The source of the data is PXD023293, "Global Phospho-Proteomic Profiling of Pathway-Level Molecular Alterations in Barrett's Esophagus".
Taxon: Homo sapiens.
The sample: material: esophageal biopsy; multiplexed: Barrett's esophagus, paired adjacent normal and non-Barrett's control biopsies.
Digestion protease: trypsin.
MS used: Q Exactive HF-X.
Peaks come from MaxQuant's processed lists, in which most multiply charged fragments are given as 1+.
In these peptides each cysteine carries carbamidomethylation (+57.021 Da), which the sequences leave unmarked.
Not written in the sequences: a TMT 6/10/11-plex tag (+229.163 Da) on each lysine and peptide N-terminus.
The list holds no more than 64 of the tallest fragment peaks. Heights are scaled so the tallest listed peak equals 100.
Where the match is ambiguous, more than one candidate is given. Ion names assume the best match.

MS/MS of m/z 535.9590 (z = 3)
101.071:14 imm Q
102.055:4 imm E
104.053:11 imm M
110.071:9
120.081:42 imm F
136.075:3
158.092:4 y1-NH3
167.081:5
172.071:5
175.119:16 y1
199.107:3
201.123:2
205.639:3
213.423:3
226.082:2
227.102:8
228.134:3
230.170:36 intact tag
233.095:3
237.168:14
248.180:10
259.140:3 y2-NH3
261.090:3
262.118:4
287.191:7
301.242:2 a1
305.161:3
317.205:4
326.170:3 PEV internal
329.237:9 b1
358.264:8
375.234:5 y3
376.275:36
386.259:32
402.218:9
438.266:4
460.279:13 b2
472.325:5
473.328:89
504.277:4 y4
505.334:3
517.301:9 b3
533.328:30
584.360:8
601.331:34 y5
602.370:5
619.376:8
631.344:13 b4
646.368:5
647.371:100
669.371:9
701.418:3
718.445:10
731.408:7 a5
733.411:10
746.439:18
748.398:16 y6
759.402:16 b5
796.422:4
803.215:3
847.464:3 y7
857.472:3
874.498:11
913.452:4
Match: VMGNQVFPEVTR - 0.99
Modifications: only the fixed ones
Elemental formula: C68[13C]4H117N18[15N]O20S
Calculated monoisotopic mass: 1604.8548 Da
Explained intensity: 34%
Backbone bonds with an ion: 10 of 11
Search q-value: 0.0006
Protein match: Plakophilin-1 (PKP1, Q13835)
Position in protein: 631-642
Taxon: Homo sapiens
Neutral mass: 1604.855 Da
Order not shown by the fragments: V10-T11